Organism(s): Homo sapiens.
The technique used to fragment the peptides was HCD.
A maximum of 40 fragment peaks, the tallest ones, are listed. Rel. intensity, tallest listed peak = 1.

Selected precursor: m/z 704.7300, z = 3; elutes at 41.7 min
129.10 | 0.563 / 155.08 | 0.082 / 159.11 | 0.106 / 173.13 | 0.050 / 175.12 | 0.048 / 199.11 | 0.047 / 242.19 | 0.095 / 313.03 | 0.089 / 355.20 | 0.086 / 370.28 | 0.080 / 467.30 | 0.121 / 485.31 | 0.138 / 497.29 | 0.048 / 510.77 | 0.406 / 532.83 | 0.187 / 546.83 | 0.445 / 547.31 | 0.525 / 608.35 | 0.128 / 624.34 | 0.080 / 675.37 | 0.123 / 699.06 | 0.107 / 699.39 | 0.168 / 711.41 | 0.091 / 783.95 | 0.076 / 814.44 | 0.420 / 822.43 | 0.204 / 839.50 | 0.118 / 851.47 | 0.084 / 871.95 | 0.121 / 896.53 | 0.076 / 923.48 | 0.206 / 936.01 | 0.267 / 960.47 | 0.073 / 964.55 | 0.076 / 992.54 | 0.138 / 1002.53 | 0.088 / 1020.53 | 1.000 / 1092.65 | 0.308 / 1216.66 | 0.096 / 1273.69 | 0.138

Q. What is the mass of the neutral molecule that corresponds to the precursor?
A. 2111.168 Da, found by subtracting 1.00728 from the m/z and multiplying the difference by 3.

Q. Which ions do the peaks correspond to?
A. 175.12 (y(1) +R); 547.31 (y(4) +PFQ); 675.37 (y(5) +Q); 822.43 (y(6) +F); 923.48 (y(7) +T); 1020.53 (y(8) +P); 510.77 (y(8)++); 1216.66 (y(10) +PV); 1273.69 (y(11) +G); 814.44 (y(14)++ +PEK); 871.95 (y(15)++ +D); 936.01 (y(16)++ +K); 624.34 (y(16)+++); 992.54 (y(17)++ +L); 242.19 (b(2) +KL); 370.28 (b(3) +K); 485.31 (b(4) +D); 711.41 (b(6) +PE); 839.50 (b(7) +K); 896.53 (b(8) +G); 497.29 (b(9)++ +P); 1092.65 (b(10) +V); 546.83 (b(10)++); 1002.53 (y(8)-H2O); 467.30 (b(4)-H2O); 699.06 (parent-NH3+++); 155.08 (internal-GP); 199.11 (internal-PT); 355.20 (internal-PEK); 608.35 (internal-PEKGPV); 699.39 (parent-NH3+++ M+1)

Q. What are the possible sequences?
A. KLKDPEKGPVPTFQPFQR
Estimated probability: 99%